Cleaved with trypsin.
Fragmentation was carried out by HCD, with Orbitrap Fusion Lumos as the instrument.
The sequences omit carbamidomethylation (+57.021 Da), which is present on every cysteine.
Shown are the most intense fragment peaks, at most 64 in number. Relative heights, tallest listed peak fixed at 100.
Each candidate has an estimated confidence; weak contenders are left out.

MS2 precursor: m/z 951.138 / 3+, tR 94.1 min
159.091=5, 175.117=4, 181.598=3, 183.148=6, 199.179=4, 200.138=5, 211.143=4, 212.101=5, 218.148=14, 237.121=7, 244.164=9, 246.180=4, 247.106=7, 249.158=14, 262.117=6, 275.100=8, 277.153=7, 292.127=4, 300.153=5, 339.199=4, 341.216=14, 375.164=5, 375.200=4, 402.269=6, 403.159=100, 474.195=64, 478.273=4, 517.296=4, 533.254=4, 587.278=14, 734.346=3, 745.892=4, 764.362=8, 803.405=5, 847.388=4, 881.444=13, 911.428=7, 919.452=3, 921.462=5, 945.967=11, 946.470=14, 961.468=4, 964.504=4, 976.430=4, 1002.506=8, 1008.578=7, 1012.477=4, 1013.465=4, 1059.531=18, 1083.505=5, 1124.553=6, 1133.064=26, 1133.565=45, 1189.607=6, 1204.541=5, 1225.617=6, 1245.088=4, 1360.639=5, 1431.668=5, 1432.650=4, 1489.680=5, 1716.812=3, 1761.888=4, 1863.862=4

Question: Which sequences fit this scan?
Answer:
1. (pyro)-QYQALFNLEGVDLEFRDEALDAIAK - secure

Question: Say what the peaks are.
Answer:
* 200.14 = y2-H2O
* 218.15 = y2
* 247.11 = a2
* 262.12 = int. FN
* 275.10 = b2
* 292.13 = int. YQ
* 300.15 = int. LEG
* 375.16 = a3
* 375.20 = int. LFN
* 402.27 = y4
* 403.16 = b3
* 474.20 = b4
* 517.30 = y5
* 587.28 = b5
* 734.35 = b6
* 745.89 = y13^2+
* 803.41 = y14^2+
* 881.44 = y16^2+
* 945.97 = y17^2+
* 946.47 = y17^2+ isotope
* 961.47 = b8
* 1002.51 = y18^2+
* 1059.53 = y19^2+
* 1124.55 = y20-NH3^2+
* 1133.06 = y20^2+
* 1133.57 = y20^2+ isotope
* 1189.61 = y21^2+
* 1761.89 = y16